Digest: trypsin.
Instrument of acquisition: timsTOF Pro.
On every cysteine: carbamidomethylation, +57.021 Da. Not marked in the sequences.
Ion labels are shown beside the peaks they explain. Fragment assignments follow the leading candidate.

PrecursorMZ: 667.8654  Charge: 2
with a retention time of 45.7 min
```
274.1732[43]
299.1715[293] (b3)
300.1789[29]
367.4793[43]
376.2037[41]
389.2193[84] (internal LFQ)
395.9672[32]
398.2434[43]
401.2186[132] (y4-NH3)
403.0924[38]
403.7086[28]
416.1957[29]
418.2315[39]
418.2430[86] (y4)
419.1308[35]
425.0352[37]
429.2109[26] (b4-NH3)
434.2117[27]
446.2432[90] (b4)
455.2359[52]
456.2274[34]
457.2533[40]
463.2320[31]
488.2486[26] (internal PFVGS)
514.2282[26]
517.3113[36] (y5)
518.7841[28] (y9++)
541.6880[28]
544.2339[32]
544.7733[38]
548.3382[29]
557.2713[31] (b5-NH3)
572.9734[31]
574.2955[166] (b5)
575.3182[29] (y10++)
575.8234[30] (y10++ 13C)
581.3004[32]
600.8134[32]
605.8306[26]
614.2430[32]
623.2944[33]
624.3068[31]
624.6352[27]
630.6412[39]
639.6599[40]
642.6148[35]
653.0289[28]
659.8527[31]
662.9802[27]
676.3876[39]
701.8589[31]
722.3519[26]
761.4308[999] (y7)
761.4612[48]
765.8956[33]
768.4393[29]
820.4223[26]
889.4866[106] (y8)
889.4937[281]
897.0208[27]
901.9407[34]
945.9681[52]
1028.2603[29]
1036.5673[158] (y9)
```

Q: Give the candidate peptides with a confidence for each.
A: ANLFQPFVGSVR
Confidence: very strong
Lower-ranked matches: none

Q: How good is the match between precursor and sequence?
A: m/z calculated: 667.8644. Resulting error: +1.5 ppm.